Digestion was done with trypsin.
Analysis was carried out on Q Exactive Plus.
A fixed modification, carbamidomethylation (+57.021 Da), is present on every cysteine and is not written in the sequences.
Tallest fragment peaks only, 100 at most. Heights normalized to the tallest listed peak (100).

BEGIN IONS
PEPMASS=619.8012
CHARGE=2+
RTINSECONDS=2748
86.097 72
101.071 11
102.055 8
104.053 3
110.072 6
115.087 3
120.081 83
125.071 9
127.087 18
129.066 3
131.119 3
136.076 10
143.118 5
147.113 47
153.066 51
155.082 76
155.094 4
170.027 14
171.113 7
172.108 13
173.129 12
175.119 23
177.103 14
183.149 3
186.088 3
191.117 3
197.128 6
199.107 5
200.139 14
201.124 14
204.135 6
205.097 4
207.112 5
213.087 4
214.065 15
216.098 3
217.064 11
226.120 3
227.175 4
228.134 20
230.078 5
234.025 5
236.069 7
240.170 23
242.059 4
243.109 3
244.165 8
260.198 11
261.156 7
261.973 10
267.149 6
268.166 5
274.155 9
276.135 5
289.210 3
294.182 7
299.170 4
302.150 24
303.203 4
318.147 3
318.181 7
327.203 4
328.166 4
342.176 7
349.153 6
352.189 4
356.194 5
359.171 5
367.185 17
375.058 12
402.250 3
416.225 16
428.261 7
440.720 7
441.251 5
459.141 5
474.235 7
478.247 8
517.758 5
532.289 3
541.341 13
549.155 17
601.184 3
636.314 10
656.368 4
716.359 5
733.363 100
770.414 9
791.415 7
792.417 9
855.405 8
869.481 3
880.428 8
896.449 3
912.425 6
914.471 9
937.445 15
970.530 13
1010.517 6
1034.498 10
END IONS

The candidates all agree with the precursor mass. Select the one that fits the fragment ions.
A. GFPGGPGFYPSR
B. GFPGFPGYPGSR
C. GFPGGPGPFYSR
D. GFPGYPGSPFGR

Best fit: B
Matched b and y fragment ions: 9 for A, 13 for B, 9 for C and 9 for D.

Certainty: almost certain
Marked peaks:
120.081: F immonium
136.076: Y immonium
175.119: y1
177.103: a2
205.097: b2
274.155: a3
302.150: b3
318.147: internal PGY
359.171: b4
367.185: y7++
416.225: y4
440.720: y8++
517.758: y10++
636.314: y6
733.363: y7
880.428: y8
937.445: y9
1034.498: y10